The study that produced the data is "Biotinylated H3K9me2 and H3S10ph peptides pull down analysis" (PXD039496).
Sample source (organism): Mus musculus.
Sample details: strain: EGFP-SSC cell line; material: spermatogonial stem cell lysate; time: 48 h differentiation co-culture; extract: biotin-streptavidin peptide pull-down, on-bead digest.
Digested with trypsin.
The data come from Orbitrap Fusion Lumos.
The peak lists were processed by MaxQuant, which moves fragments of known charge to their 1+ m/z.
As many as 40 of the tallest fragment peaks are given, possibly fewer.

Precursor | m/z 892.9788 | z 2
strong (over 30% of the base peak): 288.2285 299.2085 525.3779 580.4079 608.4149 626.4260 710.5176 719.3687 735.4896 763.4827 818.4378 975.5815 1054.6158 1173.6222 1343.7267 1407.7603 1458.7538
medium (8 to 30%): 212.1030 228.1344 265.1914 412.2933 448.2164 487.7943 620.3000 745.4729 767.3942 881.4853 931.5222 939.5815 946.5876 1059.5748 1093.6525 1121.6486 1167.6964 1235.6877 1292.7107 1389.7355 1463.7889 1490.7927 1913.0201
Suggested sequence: GVAVDGLNQLVVTAGSER 0.99
Monoisotopic mass: 1783.9428 Da
Share of listed intensity explained: 28%
Backbone bonds with an ion: 10 of 17
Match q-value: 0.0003
Organism: Mus musculus
Identified fragments: 228.1344 b3+; 448.2164 y4+; 620.3000 y6+; 719.3687 y7+; 818.4378 y8+; 931.5222 y9+; 1059.5748 y10+; 1173.6222 y11+; 1343.7267 y13+; 1458.7538 y14+; 1463.7889 b16-H2O+